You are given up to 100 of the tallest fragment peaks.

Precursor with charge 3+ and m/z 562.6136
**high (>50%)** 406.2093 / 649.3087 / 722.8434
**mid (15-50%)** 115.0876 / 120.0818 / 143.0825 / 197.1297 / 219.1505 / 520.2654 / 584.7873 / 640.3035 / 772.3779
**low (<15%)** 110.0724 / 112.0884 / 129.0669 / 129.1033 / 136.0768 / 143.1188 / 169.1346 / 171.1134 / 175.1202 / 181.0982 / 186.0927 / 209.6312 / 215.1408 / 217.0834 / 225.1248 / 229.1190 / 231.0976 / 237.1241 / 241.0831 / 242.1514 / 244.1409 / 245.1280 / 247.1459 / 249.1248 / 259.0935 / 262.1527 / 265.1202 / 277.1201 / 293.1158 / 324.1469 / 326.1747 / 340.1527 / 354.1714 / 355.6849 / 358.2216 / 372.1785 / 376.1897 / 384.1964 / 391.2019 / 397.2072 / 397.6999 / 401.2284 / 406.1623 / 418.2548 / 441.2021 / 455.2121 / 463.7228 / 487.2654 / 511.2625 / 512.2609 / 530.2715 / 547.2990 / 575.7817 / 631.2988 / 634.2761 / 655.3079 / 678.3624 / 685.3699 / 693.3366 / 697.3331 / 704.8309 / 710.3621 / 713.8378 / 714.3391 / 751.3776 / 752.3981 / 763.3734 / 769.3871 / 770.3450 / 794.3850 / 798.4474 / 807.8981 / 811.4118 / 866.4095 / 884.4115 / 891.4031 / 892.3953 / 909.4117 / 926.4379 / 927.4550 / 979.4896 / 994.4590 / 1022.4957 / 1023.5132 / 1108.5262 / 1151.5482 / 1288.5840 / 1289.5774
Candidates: {"AAVFEEIDTYERRS": "almost certain, 99%"}
Calculated monoisotopic mass: 1684.8057 Da; Precursor error: +7.9 ppm; Backbone bonds with an ion: 12 of 13; Protein match: Enhancer of mRNA-decapping protein 3 (EDC3, Q96F86); Location: 216-229; Taxon: Homo sapiens
Assignments:
y2+ 262.1527
y3+ 418.2548
y3++ 209.6312
y4+ 547.2990
y5+ 710.3621
y5++ 355.6849
y6+ 811.4118
y6++ 406.2093
y7+ 926.4379
y7++ 463.7228
y8++ 520.2654
y9++ 584.7873
y10++ 649.3087
y11++ 722.8434
y12++ 772.3779
y13++ 807.8981
b2+ 143.0825
b3+ 242.1514
y2-H2O+ 244.1409
y2-NH3+ 245.1280
y3-NH3+ 401.2284
y4-NH3+ 530.2715
y5-NH3+ 693.3366
y6-NH3+ 794.3850
y6-H2O++ 397.2072
y6-NH3++ 397.6999
y7-NH3+ 909.4117
y7-NH3++ 455.2121
y8-NH3+ 1022.4957
y8-H2O++ 511.2625
y9-NH3+ 1151.5482
y9-H2O++ 575.7817
y10-H2O++ 640.3035
y11-H2O++ 713.8378
y12-H2O++ 763.3734
a2+ 115.0876
internal AV-CO 143.1188
internal AV 171.1134
internal DT 217.0834
internal VF-CO 219.1505
internal ID 229.1190
internal EE-CO 231.0976
internal TY-CO 237.1241
internal EE-H2O 241.0831
internal VF 247.1459
internal FE-CO 249.1248
internal EE 259.0935
internal TY 265.1202
internal FE 277.1201
internal YE 293.1158
internal EEI 372.1785
internal VFE 376.1897
internal FEE 406.1623
imm R-NH3 112.0884
imm F 120.0818
imm Y 136.0768
y11-H2O++ isotope 714.3391

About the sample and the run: The analysed material came from Homo sapiens. The fragmentation method was HCD.